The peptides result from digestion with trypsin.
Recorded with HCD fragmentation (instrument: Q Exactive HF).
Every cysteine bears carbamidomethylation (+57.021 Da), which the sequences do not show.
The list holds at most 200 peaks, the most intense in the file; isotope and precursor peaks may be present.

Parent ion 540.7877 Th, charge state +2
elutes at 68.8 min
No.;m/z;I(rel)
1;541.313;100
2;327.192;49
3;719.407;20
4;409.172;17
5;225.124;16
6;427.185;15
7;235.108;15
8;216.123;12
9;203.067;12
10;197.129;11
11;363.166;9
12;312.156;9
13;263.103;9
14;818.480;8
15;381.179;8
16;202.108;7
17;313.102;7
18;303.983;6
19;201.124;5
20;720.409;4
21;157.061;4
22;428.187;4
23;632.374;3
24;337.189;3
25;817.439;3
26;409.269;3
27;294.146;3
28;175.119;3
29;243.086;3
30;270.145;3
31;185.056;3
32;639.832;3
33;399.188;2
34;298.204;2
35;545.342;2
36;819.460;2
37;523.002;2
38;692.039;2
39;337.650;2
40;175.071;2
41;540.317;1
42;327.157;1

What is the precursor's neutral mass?
1079.561 Da, found by subtracting 1.00728 from the m/z and multiplying the difference by 2.

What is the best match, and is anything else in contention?
- DFVSSGLSLR - very high, 99%

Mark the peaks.
719.407 [y7+], 235.108 [a2+], 263.103 [b2+], 818.480 [y8+], 720.409 [y7+ M+1], 632.374 [y6+], 175.119 [y1+], 545.342 [y5+]